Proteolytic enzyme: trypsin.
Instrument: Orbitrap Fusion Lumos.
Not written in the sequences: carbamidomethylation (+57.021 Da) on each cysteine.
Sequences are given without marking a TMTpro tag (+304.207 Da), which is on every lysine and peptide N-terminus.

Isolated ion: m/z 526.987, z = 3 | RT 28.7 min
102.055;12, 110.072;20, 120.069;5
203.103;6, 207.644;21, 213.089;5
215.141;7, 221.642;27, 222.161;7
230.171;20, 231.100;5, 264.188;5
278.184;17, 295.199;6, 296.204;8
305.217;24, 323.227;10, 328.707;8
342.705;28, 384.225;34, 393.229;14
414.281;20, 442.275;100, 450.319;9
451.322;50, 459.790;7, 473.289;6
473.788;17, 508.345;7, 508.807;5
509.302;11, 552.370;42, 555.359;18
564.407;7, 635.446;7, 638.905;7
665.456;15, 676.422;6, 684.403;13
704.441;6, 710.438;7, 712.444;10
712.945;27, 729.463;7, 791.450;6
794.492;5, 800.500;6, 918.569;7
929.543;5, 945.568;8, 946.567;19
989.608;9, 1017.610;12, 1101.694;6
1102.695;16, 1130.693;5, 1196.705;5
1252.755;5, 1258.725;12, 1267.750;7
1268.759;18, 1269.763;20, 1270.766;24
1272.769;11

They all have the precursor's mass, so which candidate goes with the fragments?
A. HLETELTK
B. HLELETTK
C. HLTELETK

HLETELTK, listed as A. b and y ions matched to peaks: 11 for A, 8 for B and 9 for C.

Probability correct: 99%
Identified fragments:
* 102.055 = Imm-E
* 110.072 = Imm-H
* 203.103 = internal ET-CO
* 213.089 = internal ET-H2O
* 215.141 = internal LT
* 221.642 = b1^2+
* 231.100 = internal ET
* 278.184 = b2^2+
* 305.217 = intact tag
* 342.705 = b3^2+
* 384.225 = b4-H2O^2+
* 393.229 = b4^2+
* 414.281 = a1
* 442.275 = b1
* 451.322 = y1
* 552.370 = y2
* 555.359 = b2
* 665.456 = y3
* 684.403 = b3
* 794.492 = y4
Another precursor seems to contribute: RITAAEALK (3+, m/z 527.67): y2 564.407, y3 635.446, b6 946.567, b7 1017.610, b8 1130.693